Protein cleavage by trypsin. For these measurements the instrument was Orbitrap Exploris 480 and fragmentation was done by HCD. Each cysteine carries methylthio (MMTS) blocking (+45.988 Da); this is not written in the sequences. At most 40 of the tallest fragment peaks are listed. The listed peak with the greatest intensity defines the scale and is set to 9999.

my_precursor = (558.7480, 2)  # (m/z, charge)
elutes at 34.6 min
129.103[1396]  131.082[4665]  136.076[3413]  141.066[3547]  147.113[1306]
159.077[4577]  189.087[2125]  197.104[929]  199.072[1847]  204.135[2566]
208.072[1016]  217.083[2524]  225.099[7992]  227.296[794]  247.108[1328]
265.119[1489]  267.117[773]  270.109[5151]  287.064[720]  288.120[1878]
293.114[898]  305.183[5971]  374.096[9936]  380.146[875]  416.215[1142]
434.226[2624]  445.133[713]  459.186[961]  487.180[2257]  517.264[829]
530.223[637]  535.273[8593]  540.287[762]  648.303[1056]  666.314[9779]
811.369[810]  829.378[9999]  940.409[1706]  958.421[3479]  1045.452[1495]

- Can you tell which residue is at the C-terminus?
  The residue is lysine (K).

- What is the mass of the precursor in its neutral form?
  The expression (m/z − 1.00728) × 2 evaluates to 1115.481 Da.

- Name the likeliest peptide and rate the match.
  ASEYMTETGK
How sure: 99%
Runners-up: none

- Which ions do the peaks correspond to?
  129.103 (y1-H2O), 131.082 (a2), 136.076 (Imm-Y), 141.066 (b2-H2O), 147.113 (y1), 159.077 (b2), 189.087 (SE-CO internal), 199.072 (SE-H2O internal), 204.135 (y2), 217.083 (SE internal), 265.119 (EY-CO internal), 270.109 (b3-H2O), 288.120 (b3), 293.114 (EY internal), 305.183 (y3), 380.146 (SEY internal), 416.215 (y4-H2O), 434.226 (y4), 517.264 (y5-H2O), 535.273 (y5), 648.303 (y6-H2O), 666.314 (y6), 811.369 (y7-H2O), 829.378 (y7), 940.409 (y8-H2O), 958.421 (y8), 1045.452 (y9)